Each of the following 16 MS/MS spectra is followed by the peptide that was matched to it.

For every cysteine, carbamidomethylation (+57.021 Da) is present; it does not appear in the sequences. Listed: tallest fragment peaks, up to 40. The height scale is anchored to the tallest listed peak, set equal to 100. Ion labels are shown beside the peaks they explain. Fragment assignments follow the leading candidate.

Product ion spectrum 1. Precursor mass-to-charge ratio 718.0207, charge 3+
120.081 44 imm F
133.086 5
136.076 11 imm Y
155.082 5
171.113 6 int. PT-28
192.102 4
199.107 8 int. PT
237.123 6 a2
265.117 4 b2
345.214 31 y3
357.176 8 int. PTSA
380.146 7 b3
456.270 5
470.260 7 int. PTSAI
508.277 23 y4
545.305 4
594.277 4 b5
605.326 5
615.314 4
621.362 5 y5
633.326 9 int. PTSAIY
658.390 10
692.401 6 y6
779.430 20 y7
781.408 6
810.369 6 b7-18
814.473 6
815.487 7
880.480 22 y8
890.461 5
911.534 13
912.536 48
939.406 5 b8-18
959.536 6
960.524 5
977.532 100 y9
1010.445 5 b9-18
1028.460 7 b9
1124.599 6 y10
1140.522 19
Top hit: YTDLTSFEAFPTSAIYPTK (very strong)
PTMs: none | Share of listed intensity explained: 69% | Bond coverage: 11 of 18

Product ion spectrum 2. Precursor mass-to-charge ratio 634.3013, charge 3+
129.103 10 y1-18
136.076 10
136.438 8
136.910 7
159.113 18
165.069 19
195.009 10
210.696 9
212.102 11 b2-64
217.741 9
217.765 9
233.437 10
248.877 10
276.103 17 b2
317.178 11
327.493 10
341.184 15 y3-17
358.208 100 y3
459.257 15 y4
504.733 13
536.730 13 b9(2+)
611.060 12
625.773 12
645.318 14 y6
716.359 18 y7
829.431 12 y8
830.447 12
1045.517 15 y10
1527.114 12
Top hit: M(ox)QAQLHMTDIADATPNK (strong)
PTMs: oxidation on M1 | Share of listed intensity explained: 55% | Bond coverage: 7 of 16

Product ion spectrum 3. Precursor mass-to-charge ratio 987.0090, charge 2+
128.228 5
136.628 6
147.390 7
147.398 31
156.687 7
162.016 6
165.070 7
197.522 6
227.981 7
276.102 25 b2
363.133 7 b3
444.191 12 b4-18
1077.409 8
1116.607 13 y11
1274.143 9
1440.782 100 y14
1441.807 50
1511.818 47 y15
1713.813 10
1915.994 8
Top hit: M(ox)QSVAPNLTTLVGDQVGAR (strong)
PTMs: oxidation on M1 | Share of listed intensity explained: 55% | Bond coverage: 5 of 18 | Protein match: Nucleolar protein 56 (LOC113494788, A0A7E5VL44)

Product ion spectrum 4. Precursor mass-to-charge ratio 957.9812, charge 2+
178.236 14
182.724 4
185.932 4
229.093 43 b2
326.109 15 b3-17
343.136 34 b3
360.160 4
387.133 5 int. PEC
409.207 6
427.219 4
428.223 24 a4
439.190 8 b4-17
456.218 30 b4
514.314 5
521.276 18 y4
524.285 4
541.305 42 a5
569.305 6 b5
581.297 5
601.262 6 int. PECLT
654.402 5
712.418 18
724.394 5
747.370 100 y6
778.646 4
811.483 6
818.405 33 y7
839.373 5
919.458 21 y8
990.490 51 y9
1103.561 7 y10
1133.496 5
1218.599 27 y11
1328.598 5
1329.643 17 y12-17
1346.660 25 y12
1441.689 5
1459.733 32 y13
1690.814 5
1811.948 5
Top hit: NNNLLQDIATAPECLTK (very strong)
PTMs: only the fixed ones | Share of listed intensity explained: 82% | Bond coverage: 11 of 16 | Protein match: GTP-binding protein 2-like (LOC113508880, A0A7E5X548)

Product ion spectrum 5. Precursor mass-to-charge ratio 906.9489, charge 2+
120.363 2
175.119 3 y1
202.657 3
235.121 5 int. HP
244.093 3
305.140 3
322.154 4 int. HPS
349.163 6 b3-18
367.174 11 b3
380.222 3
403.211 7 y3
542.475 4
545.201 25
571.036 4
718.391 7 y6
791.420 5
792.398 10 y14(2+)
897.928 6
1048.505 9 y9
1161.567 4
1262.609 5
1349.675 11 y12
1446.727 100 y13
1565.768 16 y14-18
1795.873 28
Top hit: QTHPSTINTDTTIPMR (strong)
PTMs: none | Share of listed intensity explained: 66% | Bond coverage: 7 of 15 | Protein match: 116 kDa U5 small nuclear ribonucleoprotein component (LOC113494621, A0A7E5VKK1)

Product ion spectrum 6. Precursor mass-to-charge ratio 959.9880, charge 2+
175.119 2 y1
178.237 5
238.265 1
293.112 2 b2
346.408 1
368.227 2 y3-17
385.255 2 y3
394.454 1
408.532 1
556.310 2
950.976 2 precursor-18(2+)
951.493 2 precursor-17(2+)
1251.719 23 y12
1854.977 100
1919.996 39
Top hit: YEIM(ox)DGAPVRGESIPIR (strong)
PTMs: oxidation on M4 | Share of listed intensity explained: 18% | Bond coverage: 4 of 16

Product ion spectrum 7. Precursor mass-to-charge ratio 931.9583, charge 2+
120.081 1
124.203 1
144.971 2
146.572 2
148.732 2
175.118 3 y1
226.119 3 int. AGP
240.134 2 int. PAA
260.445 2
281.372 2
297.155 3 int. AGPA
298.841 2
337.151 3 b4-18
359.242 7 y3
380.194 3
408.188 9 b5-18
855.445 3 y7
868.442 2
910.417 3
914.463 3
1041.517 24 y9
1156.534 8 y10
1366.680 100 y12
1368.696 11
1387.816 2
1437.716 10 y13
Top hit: EAGPAAPLDGEMLHDALR (strong)
PTMs: none | Share of listed intensity explained: 82% | Bond coverage: 7 of 17 | Protein match: Protein mini spindles isoform X1 (LOC113499822, A0A7E5W6N2)

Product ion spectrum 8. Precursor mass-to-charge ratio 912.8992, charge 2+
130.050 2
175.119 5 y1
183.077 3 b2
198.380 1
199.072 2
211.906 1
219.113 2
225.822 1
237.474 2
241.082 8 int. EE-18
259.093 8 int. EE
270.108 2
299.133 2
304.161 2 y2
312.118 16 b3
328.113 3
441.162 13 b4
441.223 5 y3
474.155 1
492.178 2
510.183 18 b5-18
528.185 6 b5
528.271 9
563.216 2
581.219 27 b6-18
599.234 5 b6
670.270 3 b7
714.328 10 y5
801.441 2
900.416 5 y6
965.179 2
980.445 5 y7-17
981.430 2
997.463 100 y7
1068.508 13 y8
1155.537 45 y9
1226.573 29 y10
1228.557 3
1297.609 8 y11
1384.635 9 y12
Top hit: (pyro)-QAEESAASAPWWSHER (very strong)
PTMs: cyclisation to pyroglutamate on the N-terminus | Share of listed intensity explained: 89% | Bond coverage: 13 of 15 | Protein match: Uncharacterized protein LOC113508914 isoform X1 (LOC113508914, A0A7E5X3W4)

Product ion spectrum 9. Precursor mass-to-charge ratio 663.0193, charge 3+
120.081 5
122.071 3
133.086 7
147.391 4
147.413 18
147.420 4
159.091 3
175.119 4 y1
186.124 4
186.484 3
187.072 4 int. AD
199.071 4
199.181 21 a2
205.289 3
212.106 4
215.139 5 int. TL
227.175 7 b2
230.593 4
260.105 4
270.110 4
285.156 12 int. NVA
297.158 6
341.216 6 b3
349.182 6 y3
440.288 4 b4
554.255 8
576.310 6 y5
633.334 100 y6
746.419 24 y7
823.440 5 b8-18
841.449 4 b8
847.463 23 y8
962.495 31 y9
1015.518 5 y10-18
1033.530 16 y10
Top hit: LINVANSELADTLGNLSSR (very strong)
PTMs: none | Share of listed intensity explained: 76% | Bond coverage: 12 of 18 | Protein match: Methionine--tRNA ligase, mitochondrial (LOC113495148, A0A7E5VMQ1)

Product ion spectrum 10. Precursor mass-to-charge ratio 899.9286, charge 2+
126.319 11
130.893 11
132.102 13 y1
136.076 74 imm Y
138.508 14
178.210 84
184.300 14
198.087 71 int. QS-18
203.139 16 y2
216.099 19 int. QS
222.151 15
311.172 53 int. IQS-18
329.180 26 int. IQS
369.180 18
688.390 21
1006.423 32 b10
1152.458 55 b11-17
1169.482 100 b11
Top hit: LAAGNYEDDGYIQSVAL (strong)
PTMs: none | Share of listed intensity explained: 71% | Bond coverage: 4 of 16 | Protein match: UPF0518 protein GF15501 isoform X1 (LOC113499151, A0A7E5W3T6)

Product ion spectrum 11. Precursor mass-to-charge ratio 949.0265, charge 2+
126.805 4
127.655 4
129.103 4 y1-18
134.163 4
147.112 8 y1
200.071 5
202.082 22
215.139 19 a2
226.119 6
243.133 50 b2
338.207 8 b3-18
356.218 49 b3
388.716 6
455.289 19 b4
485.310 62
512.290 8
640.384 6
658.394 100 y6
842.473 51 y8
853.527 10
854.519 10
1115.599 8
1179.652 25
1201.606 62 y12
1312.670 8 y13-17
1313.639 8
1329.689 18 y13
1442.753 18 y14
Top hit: ELLVLQSGTNPSPPAFVK (strong)
PTMs: none | Share of listed intensity explained: 68% | Bond coverage: 8 of 17 | Protein match: Transport and Golgi organization protein 6 homolog (LOC113493309, A0A7E5VFI6)

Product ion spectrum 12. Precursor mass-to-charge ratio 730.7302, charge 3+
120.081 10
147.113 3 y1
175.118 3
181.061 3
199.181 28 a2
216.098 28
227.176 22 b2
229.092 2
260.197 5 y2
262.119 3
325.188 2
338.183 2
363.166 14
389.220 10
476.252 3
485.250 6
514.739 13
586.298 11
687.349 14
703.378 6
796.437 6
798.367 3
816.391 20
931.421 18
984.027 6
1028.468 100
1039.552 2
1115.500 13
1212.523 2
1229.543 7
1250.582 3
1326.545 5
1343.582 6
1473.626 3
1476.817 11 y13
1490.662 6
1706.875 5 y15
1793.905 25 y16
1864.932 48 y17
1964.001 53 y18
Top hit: LLVASDDYGRDLTGVQNLLK (strong)
PTMs: none | Share of listed intensity explained: 38% | Bond coverage: 7 of 19

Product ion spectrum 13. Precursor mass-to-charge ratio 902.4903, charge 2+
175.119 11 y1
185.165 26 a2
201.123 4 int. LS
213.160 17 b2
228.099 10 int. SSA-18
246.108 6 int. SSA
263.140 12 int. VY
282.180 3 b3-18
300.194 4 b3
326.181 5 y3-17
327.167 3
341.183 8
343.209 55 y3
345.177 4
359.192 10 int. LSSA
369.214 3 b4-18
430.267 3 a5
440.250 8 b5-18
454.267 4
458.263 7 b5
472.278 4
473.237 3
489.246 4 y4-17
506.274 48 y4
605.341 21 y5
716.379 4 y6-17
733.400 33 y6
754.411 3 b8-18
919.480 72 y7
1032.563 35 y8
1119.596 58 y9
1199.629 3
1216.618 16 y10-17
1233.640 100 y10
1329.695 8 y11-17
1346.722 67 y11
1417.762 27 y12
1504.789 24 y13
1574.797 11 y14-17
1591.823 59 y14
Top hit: VLSSALNSLWQVYPAR (very strong)
PTMs: none | Share of listed intensity explained: 97% | Bond coverage: 13 of 15

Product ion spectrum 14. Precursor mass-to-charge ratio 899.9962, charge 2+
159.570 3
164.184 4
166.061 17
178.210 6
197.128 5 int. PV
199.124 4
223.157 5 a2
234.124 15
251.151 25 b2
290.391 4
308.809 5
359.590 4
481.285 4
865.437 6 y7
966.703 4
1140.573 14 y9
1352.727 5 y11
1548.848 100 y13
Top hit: IHPVVLFQIVDAYER (strong)
PTMs: none | Share of listed intensity explained: 69% | Bond coverage: 4 of 14

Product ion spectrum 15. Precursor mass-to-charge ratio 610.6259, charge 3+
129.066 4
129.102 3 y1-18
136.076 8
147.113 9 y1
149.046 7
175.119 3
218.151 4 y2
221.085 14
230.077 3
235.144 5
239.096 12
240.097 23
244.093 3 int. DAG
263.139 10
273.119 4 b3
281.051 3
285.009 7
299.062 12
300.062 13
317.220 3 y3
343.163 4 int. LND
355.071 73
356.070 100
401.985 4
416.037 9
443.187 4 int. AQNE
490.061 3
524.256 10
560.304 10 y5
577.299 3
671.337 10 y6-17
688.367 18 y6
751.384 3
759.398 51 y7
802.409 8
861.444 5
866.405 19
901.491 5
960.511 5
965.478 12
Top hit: GTNLNDAGDNVAQNEVAK (strong)
PTMs: none | Share of listed intensity explained: 24% | Bond coverage: 7 of 17 | Protein match: Vesicle-associated membrane protein/synaptobrevin-binding protein isoform X1 (LOC113494037, A0A7E5VI16)

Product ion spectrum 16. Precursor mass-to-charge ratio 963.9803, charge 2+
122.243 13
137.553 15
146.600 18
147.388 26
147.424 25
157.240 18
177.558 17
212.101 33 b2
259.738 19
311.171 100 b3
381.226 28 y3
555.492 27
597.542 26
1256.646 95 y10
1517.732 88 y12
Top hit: NPVVTCPQFNLFEPHK (strong)
PTMs: only the fixed ones | Share of listed intensity explained: 63% | Bond coverage: 5 of 15 | Protein match: Protein mahjong isoform X1 (LOC113492348, A0A7E5VBG2)

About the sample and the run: The study covers Spodoptera frugiperda and Trichoplusia ni. enzyme=trypsin. Fragments with a clear isotope pattern were recalculated as singly charged ions.